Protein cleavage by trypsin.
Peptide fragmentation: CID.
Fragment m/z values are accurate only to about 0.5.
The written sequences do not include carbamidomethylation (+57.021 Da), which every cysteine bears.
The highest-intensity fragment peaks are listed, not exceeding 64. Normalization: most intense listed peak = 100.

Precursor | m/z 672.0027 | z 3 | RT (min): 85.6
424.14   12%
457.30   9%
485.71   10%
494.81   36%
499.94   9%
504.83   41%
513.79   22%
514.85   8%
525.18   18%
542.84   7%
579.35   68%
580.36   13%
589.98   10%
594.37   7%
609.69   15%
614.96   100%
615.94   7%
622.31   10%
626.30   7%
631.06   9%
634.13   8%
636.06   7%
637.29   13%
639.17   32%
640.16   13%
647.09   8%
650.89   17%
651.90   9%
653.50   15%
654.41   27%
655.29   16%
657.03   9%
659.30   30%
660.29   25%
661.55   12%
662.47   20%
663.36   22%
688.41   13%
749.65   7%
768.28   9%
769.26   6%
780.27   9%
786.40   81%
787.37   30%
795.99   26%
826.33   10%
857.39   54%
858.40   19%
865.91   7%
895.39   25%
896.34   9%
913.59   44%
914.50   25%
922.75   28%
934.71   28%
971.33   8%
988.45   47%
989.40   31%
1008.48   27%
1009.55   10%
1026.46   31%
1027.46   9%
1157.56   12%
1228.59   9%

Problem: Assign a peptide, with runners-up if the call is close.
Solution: VAINDIAESIMAFNTNYK - firm, 99%

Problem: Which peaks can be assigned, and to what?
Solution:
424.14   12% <y3>
457.30   9% <b9++>
485.71   10% <?>
494.81   36% <y8++>
499.94   9% <?>
504.83   41% <b10-H2O++>
513.79   22% <b10++>
514.85   8% <?>
525.18   18% <y4>
542.84   7% <?>
579.35   68% <b11++>
580.36   13% <?>
589.98   10% <?>
594.37   7% <?>
609.69   15% <?>
614.96   100% <b12++>
615.94   7% <?>
622.31   10% <y5-NH3>
626.30   7% <b6>
631.06   9% <?>
634.13   8% <?>
636.06   7% <?>
637.29   13% <?>
639.17   32% <y5>
640.16   13% <y5 isotope>
647.09   8% <?>
650.89   17% <?>
651.90   9% <?>
653.50   15% <?>
654.41   27% <?>
655.29   16% <?>
657.03   9% <?>
659.30   30% <y11++>
660.29   25% <?>
661.55   12% <?>
662.47   20% <?>
663.36   22% <?>
688.41   13% <b13++>
749.65   7% <?>
768.28   9% <y6-H2O>
769.26   6% <?>
780.27   9% <?>
786.40   81% <y6>
787.37   30% <y6 isotope>
795.99   26% <b15++>
826.33   10% <b8>
857.39   54% <y7>
858.40   19% <y7 isotope>
865.91   7% <y15++>
895.39   25% <?>
896.34   9% <?>
913.59   44% <b9>
914.50   25% <b9 isotope>
922.75   28% <y16++>
934.71   28% <b17++>
971.33   8% <y8-NH3>
988.45   47% <y8>
989.40   31% <y8 isotope>
1008.48   27% <?>
1009.55   10% <?>
1026.46   31% <b10>
1027.46   9% <b10 isotope>
1157.56   12% <b11>
1228.59   9% <b12>

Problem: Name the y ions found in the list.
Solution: y3, y4, y5, y6, y7, y8, y11, y15 and y16.

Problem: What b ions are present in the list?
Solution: b6, b8, b9, b10, b11, b12, b13, b15 and b17.